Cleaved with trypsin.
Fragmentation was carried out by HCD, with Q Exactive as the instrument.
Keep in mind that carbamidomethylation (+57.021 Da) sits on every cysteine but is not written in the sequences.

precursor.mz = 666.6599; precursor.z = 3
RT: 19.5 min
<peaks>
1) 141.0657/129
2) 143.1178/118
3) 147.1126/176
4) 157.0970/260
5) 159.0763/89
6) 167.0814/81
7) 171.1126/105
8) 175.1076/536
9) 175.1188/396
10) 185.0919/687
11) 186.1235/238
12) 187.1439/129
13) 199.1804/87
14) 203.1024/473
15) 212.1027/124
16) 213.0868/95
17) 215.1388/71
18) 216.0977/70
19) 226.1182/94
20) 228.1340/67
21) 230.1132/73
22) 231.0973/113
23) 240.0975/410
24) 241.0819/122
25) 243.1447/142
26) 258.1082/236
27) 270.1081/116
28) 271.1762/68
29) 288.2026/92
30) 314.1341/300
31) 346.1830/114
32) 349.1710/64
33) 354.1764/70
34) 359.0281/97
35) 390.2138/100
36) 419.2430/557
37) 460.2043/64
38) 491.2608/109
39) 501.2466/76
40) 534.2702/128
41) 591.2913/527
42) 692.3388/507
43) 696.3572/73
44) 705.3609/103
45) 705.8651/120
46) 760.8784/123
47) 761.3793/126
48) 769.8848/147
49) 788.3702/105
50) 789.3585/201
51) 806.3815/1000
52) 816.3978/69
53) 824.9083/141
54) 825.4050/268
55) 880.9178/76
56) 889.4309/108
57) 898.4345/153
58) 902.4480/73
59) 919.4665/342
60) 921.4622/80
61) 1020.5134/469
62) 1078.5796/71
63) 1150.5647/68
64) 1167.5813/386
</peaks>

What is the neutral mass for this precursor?
The m/z less the proton mass (1.00728), all multiplied by 3, is 1996.958 Da.

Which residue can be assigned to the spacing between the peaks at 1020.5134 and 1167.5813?
Spacing 147.0679 -> phenylalanine (F), residue mass 147.0684.

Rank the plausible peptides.
TTEQEGGKFTINTGDMIR
Confidence: 0.99

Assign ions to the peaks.
mz,ion
141.0657,TG-H2O internal
159.0763,TG internal
175.1076,a2
175.1188,y1
185.0919,b2-H2O
186.1235,GK internal
187.1439,TI-CO internal
203.1024,b2
213.0868,TE-H2O internal
215.1388,TI internal
216.0977,NT internal
228.1340,IN internal
230.1132,EQ-CO internal
231.0973,TE internal
240.0975,EQ-H2O internal
243.1447,GGK internal
258.1082,EQ internal
271.1762,y2-NH3
288.2026,y2
314.1341,b3-H2O
390.2138,GGKF internal
419.2430,y3
460.2043,b4
534.2702,y4
591.2913,y5
692.3388,y6
696.3572,y13-H2O++
705.3609,y13++
705.8651,y13++ isotope
760.8784,y14-H2O++
761.3793,y14-H2O++ isotope
769.8848,y14++
788.3702,y7-H2O
789.3585,y7-NH3
806.3815,y7
824.9083,y15-H2O++
825.4050,y15-NH3++
889.4309,y16-H2O++
898.4345,y16++
919.4665,y8
1020.5134,y9
1150.5647,y10-NH3
1167.5813,y10

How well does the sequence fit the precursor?
The calculated m/z comes out at 666.6581, for an error of +2.7 ppm.